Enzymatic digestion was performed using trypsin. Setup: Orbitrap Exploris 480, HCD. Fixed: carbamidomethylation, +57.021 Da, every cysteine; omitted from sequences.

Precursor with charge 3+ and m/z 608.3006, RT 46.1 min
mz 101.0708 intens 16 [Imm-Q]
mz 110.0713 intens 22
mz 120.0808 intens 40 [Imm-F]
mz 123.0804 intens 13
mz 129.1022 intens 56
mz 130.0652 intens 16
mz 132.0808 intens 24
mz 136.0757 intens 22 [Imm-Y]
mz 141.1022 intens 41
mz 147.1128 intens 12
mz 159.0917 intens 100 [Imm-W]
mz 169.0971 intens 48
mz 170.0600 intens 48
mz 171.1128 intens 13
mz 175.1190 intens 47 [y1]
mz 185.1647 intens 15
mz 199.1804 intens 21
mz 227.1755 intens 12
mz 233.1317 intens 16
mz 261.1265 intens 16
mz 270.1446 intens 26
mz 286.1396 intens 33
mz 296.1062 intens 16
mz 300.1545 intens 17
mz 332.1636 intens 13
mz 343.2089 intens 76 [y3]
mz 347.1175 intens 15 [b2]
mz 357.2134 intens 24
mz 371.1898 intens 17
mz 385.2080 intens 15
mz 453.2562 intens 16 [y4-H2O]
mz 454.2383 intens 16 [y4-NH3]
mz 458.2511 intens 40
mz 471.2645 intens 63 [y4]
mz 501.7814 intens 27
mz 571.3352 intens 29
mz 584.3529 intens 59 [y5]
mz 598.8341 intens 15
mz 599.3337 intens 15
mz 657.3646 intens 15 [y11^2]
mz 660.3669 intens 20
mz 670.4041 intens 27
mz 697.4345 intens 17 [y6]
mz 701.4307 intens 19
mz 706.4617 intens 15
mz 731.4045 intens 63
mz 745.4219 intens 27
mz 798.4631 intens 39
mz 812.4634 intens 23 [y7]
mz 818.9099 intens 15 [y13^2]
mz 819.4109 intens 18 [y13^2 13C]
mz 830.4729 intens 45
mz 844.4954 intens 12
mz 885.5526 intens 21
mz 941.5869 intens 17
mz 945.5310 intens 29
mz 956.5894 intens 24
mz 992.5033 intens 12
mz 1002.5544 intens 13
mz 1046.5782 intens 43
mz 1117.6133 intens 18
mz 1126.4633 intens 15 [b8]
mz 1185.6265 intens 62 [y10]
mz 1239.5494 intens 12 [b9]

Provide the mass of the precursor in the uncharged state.
1821.880 Da, from (m/z − 1.00728) × 3.

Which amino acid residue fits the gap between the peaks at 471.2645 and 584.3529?
The step is 113.0884; leucine or isoleucine (L/I) has residue mass 113.0841 and matches it.

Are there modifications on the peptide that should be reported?
No reportable modification.

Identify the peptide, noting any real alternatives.
WCYKPFEDLIQPAR
Confidence: secure

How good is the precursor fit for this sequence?
The calculated value is m/z 608.3030, and the resulting error is -4.0 ppm.

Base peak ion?
m/z 159.0917, ion Imm-W, the immonium ion of tryptophan.

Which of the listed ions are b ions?
b2, b8 and b9.